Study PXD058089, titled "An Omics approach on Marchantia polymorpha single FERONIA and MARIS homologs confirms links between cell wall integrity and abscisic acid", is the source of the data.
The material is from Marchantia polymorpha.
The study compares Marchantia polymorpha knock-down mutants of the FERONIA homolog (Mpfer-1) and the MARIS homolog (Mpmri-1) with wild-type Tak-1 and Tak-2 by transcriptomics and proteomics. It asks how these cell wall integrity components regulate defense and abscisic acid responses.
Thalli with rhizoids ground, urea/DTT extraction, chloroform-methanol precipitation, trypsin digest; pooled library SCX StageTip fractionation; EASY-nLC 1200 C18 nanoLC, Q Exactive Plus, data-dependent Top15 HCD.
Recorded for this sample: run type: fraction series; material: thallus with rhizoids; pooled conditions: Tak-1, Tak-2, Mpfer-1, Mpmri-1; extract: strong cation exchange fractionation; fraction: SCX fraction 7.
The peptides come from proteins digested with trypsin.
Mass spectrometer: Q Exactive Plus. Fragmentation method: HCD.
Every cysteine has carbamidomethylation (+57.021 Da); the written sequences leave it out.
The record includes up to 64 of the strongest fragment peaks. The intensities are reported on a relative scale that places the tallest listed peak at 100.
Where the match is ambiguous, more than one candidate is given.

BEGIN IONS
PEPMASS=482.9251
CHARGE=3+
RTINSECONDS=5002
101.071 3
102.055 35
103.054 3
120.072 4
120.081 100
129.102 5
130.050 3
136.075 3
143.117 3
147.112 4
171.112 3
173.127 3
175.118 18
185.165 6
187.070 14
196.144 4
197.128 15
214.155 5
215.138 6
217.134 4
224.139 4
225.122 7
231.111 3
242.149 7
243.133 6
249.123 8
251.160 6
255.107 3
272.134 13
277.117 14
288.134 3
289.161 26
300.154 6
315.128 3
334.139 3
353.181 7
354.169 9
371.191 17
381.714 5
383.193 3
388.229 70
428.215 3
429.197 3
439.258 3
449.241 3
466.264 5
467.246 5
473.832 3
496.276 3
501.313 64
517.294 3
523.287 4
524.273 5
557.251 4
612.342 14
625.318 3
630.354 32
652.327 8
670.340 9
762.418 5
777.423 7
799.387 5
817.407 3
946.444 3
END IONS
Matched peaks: y1 (175.118), y2 (289.161), y3 (388.229), y4 (501.313), y4(2+) (251.160), y5 (630.354), y6 (777.423), b2 (242.149), b3 (371.191), b6 (670.340), b7 (817.407), b8 (946.444), y2-NH3 (272.134), y5-H2O (612.342), b2-H2O (224.139), b2-NH3 (225.122), b3-H2O (353.181), b4-H2O (466.264), b4-NH3 (467.246), b5-H2O (523.287), b5-NH3 (524.273), b6-H2O (652.327), a1 (101.071), a2 (214.155), internal IG-CO (143.117), internal IG (171.112), internal GE (187.070), internal LE-CO (215.138), internal LE (243.133), internal EF-CO (249.123), internal EF (277.117), internal EIG (300.154), internal GEF (334.139), internal EIGE (429.197), immonium E (102.055), immonium F (120.081)
Possible sequences:
1. QLEIGEFEIVNR - 99%
Chemical formula: C64H103N17O21
Calculated mass: 1445.7514 Da
Intensity explained: 82%
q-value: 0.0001
Measured neutral mass: 1445.753 Da